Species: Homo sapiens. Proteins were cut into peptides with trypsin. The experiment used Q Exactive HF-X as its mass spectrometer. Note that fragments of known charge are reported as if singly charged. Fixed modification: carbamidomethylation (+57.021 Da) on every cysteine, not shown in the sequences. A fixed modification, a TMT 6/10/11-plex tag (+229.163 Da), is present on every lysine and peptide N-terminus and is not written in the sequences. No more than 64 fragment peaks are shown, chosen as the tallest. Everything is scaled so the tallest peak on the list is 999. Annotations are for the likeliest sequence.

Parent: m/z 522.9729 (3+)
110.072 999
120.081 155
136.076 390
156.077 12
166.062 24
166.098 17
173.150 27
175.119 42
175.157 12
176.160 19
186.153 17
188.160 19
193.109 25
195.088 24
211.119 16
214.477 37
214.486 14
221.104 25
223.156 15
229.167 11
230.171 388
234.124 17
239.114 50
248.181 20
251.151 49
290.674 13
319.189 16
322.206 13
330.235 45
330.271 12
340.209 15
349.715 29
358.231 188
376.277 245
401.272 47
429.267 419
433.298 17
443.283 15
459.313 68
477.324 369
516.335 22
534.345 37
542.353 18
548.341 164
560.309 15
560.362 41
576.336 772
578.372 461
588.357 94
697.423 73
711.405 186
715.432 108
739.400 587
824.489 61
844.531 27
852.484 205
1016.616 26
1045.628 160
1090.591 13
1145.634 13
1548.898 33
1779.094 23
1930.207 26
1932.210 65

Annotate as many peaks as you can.
y(1) +K (376.277); y(2) +T (477.324); y(3) +T (578.372); y(4) +H (715.432); b(1) +Q (358.231); b(2) +A (429.267); b(3) +F (576.336); b(4) +Y (739.400); b(5) +L (852.484); b(7) +HT (1090.591); y(2)-H2O (459.313); y(3)-H2O (560.362); y(4)-H2O (697.423); a(1) (330.235); a(2) (401.272); a(3) (548.341); a(4) (711.405); a(5) (824.489); int. HT-CO (211.119); int. HT-H2O (221.104); int. LH-CO (223.156); int. HT (239.114); int. LH (251.151); immonium H (110.072); immonium F (120.081); immonium Y (136.076); whole tag (230.171)

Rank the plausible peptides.
QAFYLHTTK
Certainty: 0.99